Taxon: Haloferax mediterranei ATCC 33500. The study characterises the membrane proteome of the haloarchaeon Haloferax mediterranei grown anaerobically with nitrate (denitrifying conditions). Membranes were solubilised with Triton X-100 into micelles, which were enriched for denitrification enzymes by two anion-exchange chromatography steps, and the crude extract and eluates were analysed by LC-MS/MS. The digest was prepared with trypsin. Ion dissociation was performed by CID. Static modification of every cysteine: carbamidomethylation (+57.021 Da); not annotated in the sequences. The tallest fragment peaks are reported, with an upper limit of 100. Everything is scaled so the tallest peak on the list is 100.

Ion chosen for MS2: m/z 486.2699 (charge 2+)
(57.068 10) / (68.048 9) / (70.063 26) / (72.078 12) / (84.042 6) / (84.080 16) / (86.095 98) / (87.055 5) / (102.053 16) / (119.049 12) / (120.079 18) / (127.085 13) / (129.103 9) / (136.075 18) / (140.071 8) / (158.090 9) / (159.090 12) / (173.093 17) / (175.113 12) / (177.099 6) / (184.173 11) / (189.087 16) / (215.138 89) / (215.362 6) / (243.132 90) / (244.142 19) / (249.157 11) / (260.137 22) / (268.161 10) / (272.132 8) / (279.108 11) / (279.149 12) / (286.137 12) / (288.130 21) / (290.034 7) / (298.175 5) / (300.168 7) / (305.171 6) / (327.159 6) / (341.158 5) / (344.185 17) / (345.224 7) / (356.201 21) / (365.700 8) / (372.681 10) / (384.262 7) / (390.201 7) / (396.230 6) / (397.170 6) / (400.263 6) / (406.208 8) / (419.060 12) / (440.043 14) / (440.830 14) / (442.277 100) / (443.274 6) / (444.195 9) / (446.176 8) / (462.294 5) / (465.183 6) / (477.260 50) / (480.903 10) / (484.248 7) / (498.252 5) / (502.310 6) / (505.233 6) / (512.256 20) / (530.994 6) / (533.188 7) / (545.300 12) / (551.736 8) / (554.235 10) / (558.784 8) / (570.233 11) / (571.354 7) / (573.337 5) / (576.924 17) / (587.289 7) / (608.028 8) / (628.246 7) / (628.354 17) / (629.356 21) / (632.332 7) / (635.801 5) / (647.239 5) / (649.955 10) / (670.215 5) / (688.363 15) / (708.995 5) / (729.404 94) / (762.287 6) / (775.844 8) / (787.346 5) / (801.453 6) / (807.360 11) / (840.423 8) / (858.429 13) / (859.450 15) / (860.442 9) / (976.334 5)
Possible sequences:
  LETWPGIR 0.95
PTMs: none; Formula: C45H70N12O12; Calculated mass: 970.5236 Da; Bonds covered: 4 of 7; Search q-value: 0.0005; Protein: DUF502 domain-containing protein (HFX_0315, I3R1E4); Residues: 124-131; Species: Haloferax mediterranei; Residues the ladder does not order: L1-E2, G6-R8
Matched peaks:
m/z 70.063: imm P
m/z 86.095: imm L/I
m/z 158.090: y1-NH3
m/z 159.090: imm W
m/z 215.138: a2
m/z 243.132: b2
m/z 341.158: internal-WPG
m/z 344.185: b3
m/z 345.224: y3
m/z 356.201: y6-H2O²⁺
m/z 442.277: y4
m/z 477.260: p-H2O²⁺
m/z 512.256: b4-H2O
m/z 628.354: y5
m/z 729.404: y6